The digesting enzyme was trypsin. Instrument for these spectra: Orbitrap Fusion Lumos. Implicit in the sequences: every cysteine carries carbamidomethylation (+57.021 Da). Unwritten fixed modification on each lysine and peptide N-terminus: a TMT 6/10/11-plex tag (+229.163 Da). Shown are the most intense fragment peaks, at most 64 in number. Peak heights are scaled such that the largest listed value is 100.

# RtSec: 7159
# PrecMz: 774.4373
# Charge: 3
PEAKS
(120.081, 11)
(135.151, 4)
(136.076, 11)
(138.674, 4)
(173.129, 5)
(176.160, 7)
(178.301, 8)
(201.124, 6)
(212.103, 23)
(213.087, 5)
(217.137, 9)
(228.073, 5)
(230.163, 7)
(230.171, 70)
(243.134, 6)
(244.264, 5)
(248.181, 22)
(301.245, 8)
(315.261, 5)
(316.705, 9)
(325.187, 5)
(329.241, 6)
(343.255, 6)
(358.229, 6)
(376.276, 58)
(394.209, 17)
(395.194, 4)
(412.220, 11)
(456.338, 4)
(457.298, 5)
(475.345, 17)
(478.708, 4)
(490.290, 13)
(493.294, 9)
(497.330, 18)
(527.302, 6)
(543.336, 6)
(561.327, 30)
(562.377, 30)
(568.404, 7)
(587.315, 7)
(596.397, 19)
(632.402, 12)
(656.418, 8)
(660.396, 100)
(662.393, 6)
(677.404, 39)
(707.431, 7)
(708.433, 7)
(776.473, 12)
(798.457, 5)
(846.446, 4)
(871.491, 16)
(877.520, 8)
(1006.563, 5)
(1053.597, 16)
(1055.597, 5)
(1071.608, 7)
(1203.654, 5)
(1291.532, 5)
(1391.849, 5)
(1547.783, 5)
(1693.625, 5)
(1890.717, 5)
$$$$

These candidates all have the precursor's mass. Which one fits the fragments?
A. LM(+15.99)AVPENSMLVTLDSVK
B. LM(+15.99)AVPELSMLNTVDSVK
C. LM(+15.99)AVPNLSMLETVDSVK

C

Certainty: confident
Peak assignments: 173.129: int(LS-CO); 201.124: int(LS); 212.103: int(PN); 230.171: whole tag; 243.134: int(LE); 315.261: a1; 325.187: int(PNL); 343.255: b1; 376.276: y1; 412.220: int(PNLS); 475.345: y2; 490.290: b2; 497.330: b3-CH4SO; 561.327: b3; 562.377: y3; 596.397: b4-CH4SO; 632.402: a4; 660.396: b4; 677.404: y4; 776.473: y5; 871.491: b6; 877.520: y6; 1006.563: y7; 1053.597: b8-H2O; 1071.608: b8